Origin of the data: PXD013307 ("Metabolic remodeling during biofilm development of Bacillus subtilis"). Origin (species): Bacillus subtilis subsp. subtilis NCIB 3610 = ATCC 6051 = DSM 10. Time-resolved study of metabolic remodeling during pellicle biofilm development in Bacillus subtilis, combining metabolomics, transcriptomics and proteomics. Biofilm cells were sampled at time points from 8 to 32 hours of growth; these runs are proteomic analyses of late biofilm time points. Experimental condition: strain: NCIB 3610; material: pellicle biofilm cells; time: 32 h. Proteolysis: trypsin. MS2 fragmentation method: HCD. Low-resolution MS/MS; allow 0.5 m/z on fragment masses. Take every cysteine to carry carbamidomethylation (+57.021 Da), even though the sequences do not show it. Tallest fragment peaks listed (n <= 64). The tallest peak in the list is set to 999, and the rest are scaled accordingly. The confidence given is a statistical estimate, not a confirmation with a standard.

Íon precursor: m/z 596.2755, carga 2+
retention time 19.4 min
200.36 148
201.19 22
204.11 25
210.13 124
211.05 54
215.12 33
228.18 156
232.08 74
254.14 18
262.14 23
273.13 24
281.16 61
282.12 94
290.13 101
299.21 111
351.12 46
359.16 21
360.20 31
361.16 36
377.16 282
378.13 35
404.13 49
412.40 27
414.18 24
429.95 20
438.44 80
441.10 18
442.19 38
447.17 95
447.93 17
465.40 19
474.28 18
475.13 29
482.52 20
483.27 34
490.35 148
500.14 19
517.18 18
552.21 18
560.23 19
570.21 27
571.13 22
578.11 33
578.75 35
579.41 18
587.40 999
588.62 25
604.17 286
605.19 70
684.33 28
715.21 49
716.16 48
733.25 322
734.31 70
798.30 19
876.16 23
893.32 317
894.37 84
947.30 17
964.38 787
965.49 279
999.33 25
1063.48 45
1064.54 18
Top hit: QVACENISDR
Chance of being right: 99%
PTMs: only the fixed ones
Elemental formula: C46H78N16O19S
Theoretical neutral mass: 1190.5350 Da
Cleavages seen: 8 of 9
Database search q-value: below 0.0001
Observed mass: 1190.536 Da
Fragment assignments: 290.13 = y2; 377.16 = y3; 490.35 = y4; 604.17 = y5; 733.25 = y6; 893.32 = y7; 447.17 = y7^2; 964.38 = y8; 1063.48 = y9; 228.18 = b2; 299.21 = b3; 273.13 = y2-NH3; 359.16 = y3-H2O; 360.20 = y3-NH3; 715.21 = y6-H2O; 438.44 = y7-H2O^2; 210.13 = b2-H2O; 281.16 = b3-H2O; 282.12 = b3-NH3; 442.19 = b4-NH3; 570.21 = b5-H2O; 684.33 = b6-H2O; 999.33 = b9-H2O; 200.36 = a2; 587.40 = p-H2O^2; 378.13 = y3 13C; 605.19 = y5 13C; 734.31 = y6 13C; 894.37 = y7 13C; 965.49 = y8 13C; 1064.54 = y9 13C